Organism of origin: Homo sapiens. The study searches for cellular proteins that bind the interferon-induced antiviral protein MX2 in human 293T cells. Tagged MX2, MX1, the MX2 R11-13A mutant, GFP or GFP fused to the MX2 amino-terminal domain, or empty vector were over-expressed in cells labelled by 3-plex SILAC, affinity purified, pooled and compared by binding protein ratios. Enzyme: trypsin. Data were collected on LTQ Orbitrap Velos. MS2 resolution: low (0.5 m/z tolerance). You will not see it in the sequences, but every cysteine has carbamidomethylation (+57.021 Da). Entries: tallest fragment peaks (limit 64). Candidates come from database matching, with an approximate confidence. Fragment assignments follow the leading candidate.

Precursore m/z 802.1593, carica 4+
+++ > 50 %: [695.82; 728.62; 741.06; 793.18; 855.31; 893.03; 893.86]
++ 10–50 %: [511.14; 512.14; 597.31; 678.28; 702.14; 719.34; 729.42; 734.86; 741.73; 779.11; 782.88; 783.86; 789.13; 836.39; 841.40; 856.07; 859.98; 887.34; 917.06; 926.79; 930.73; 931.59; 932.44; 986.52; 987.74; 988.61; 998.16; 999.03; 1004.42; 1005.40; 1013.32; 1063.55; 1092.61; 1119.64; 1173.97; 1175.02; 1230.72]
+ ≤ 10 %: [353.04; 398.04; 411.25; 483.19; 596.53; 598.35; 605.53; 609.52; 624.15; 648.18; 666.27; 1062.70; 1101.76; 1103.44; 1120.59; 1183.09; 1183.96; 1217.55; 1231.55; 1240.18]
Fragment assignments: [(411.25, "y3 +K(+4.03)QK(+4.03)"), (597.31, "y5 +AD"), (841.40, "y7 +IM"), (1004.42, "y8 +Y"), (1103.44, "y9 +V"), (1217.55, "y10 +N"), (609.52, "y10++"), (859.98, "y14++"), (917.06, "y15++ +N"), (666.27, "y16+++ +Y"), (1119.64, "y18++ +LE"), (855.31, "y21+++ +GHK(+4.03)"), (893.03, "y22+++ +L"), (836.39, "b8"), (1101.76, "b19++"), (734.86, "b19+++"), (1183.09, "b20++ +Y"), (789.13, "b20+++"), (398.04, "b4-H2O"), (511.14, "b5-H2O"), (624.15, "b6-H2O"), (1092.61, "b19-H2O++"), (1173.97, "b20-H2O++"), (1230.72, "b21-H2O++"), (598.35, "y5 isotope"), (1005.40, "y8 isotope")]
Putative peptide: EDGNILGHK(+4.03)LEYNYNSHNVYIMADK(+4.03)QK(+4.03) [secure, 99%]
Molecular formula: C140H201[2H]12N39O45S | Theoretical neutral mass: 3204.6052 Da | Error: +0.9 ppm | Cleavages seen: 13 of 26 | Protein match: Green fluorescent protein (GFP, P42212) | Location: 132-158 | Organism: Aequorea victoria | Residues whose order the peaks leave open: E1-I5, G7-H8, L10-E11, Y14-H17, I21-M22, A23-D24, K25-K27